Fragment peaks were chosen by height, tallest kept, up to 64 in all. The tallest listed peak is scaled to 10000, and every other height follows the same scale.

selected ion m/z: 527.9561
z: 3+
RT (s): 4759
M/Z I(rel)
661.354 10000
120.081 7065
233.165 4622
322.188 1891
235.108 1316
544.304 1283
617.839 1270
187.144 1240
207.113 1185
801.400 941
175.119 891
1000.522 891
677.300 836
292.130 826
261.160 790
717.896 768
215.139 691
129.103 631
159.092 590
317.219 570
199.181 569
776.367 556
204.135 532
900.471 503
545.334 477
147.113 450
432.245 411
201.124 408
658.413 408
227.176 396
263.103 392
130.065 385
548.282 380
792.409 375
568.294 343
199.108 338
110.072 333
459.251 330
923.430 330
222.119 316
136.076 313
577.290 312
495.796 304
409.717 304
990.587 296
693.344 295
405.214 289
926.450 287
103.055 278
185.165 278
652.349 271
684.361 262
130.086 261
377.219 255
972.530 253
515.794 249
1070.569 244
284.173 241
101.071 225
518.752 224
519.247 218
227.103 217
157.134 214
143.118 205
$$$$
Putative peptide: FISFGLVGGRPEFR, 0.99
Elemental formula: C75H112N20O18
Matched intensity: 69%
Order taken from the database: G8-R10, P11-E12
Labelled peaks: y1+ at 175.119, y2+ at 322.188, y4+ at 548.282, y7++ at 409.717, y8++ at 459.251, y9++ at 515.794, y10++ at 544.304, y11++ at 617.839, y12++ at 661.354, y13++ at 717.896, b2+ at 261.160, y7-NH3+ at 801.400, y8-NH3+ at 900.471, y10-NH3+ at 1070.569, y12-H2O++ at 652.349, a2+ at 233.165, int(PE-CO) at 199.108, int(IS) at 201.124, int(SF-CO) at 207.113, int(PE) at 227.103, int(SF) at 235.108, int(SFG) at 292.130, int(ISFG) at 405.214, imm. F at 120.081

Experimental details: Sample source (organism): Homo sapiens. Recorded for this sample: material: kidney tissue; method: LC-MS/MS, Q Exactive HF. Fragmentation was done with HCD.